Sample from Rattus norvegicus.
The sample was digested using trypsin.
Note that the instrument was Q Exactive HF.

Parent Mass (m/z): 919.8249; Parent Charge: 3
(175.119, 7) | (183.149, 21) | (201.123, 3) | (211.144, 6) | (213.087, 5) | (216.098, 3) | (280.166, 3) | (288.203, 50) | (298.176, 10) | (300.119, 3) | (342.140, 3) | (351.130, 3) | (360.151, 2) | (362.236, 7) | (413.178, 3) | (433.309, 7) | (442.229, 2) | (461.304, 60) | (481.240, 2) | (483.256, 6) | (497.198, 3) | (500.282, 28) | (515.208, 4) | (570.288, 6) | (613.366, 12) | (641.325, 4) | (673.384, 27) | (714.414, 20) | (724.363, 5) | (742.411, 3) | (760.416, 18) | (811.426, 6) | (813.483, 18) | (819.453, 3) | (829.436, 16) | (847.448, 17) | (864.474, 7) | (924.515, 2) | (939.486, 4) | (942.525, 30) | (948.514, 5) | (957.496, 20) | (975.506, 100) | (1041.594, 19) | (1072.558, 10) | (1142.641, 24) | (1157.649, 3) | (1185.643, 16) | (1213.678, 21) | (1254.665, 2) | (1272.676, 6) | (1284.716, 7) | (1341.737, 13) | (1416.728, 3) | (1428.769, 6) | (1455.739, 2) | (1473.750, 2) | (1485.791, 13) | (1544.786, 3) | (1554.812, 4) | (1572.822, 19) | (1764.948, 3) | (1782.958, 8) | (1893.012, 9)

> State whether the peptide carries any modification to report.
Yes, the peptide has a TMTpro tag on the N-terminus.

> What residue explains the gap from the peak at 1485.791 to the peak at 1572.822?
Peak-to-peak difference 87.031; matches serine (S), residue mass 87.032.

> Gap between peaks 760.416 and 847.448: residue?
Spacing 87.032 -> serine (S), residue mass 87.032.

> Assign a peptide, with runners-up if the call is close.
(tmtpro)-GVPDSSQPISGSGAATVEVTLPDLR
Estimated confidence: secure, 99%

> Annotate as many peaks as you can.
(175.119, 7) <y(1)> | (183.149, 21) <PI-28 internal> | (201.123, 3) <IS internal> | (211.144, 6) <PI internal> | (213.087, 5) <PD internal> | (216.098, 3) <SQ internal> | (280.166, 3) <PIS-18 internal> | (288.203, 50) <y(2)> | (298.176, 10) <PIS internal> | (300.119, 3) <PDS internal> | (342.140, 3) <none> | (351.130, 3) <none> | (360.151, 2) <none> | (362.236, 7) <b(1)> | (413.178, 3) <none> | (433.309, 7) <a(2)> | (442.229, 2) <PISGS internal> | (461.304, 60) <b(2)> | (481.240, 2) <none> | (483.256, 6) <y(4)-17> | (497.198, 3) <none> | (500.282, 28) <y(4)> | (515.208, 4) <PDSSQ internal> | (570.288, 6) <none> | (613.366, 12) <y(5)> | (641.325, 4) <none> | (673.384, 27) <b(4)> | (714.414, 20) <y(6)> | (724.363, 5) <none> | (742.411, 3) <b(5)-18> | (760.416, 18) <b(5)> | (811.426, 6) <none> | (813.483, 18) <y(7)> | (819.453, 3) <a(6)> | (829.436, 16) <b(6)-18> | (847.448, 17) <b(6)> | (864.474, 7) <none> | (924.515, 2) <y(8)-18> | (939.486, 4) <none> | (942.525, 30) <y(8)> | (948.514, 5) <none> | (957.496, 20) <b(7)-18> | (975.506, 100) <b(7)> | (1041.594, 19) <y(9)> | (1072.558, 10) <b(8)> | (1142.641, 24) <y(10)> | (1157.649, 3) <a(9)> | (1185.643, 16) <b(9)> | (1213.678, 21) <y(11)> | (1254.665, 2) <b(10)-18> | (1272.676, 6) <b(10)> | (1284.716, 7) <y(12)> | (1341.737, 13) <y(13)> | (1416.728, 3) <b(12)> | (1428.769, 6) <y(14)> | (1455.739, 2) <b(13)-18> | (1473.750, 2) <b(13)> | (1485.791, 13) <y(15)> | (1544.786, 3) <b(14)> | (1554.812, 4) <y(16)-18> | (1572.822, 19) <y(16)> | (1764.948, 3) <y(18)-18> | (1782.958, 8) <y(18)> | (1893.012, 9) <y(19)-18>

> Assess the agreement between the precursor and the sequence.
Computed m/z 919.8245, giving +0.4 ppm error.

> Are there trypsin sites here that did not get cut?
No missed sites.

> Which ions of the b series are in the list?
b1, b2, b4, b5, b6, b7, b8, b9, b10, b12, b13 and b14.